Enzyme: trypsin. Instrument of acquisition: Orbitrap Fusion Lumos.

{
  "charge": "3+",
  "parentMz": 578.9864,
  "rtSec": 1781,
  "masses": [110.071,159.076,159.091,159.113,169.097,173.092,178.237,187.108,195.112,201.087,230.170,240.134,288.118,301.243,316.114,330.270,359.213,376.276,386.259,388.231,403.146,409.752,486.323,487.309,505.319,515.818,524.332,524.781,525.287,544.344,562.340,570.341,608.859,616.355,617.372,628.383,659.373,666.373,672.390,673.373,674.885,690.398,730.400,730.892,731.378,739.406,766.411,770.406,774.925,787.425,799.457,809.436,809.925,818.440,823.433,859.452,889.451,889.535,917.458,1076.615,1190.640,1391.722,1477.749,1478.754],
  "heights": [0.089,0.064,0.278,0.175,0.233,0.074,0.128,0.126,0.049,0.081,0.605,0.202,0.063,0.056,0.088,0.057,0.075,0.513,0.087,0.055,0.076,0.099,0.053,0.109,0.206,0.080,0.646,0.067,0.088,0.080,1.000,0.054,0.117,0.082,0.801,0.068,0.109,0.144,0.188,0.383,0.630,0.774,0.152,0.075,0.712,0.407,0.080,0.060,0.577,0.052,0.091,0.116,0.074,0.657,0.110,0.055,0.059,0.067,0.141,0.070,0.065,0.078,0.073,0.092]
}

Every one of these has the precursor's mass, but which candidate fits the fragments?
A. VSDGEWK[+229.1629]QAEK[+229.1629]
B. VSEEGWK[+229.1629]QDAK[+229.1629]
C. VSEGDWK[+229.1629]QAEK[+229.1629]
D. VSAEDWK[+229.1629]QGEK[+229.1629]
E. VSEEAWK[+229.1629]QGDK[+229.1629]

It is D, VSAEDWK[+229.1629]QGEK[+229.1629]. The counts of b and y ions that match are 5 for A, 8 for B, 5 for C, 11 for D and 4 for E.

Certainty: 0.99
Fragment ions: [(562.340, "y3"), (617.372, "y6 2+"), (690.398, "y4"), (818.440, "y10 2+"), (524.332, "y5 2+"), (674.885, "y7 2+"), (230.170, "intact tag"), (774.925, "y9 2+"), (376.276, "y1"), (739.406, "y8 2+"), (673.373, "y4-NH3"), (159.091, "W immonium"), (169.097, "b2-H2O"), (505.319, "y2"), (240.134, "b3-H2O"), (672.390, "y4-H2O"), (159.113, "a2"), (730.400, "y8-H2O 2+"), (666.373, "y7-NH3 2+"), (187.108, "b2"), (608.859, "y6-NH3 2+"), (809.436, "y10-H2O 2+"), (487.309, "y2-H2O"), (659.373, "int. DWK[+229.1629]"), (316.114, "int. AED"), (201.087, "int. AE"), (766.411, "y9-NH3 2+"), (515.818, "y5-NH3 2+"), (544.344, "int. WK[+229.1629]"), (403.146, "int. SAED"), (730.892, "y8-NH3 2+"), (173.092, "int. AE-CO"), (809.925, "y10-NH3 2+"), (159.076, "int. SA"), (288.118, "int. SAE"), (486.323, "int. K[+229.1629]Q"), (787.425, "int. DWK[+229.1629]Q")]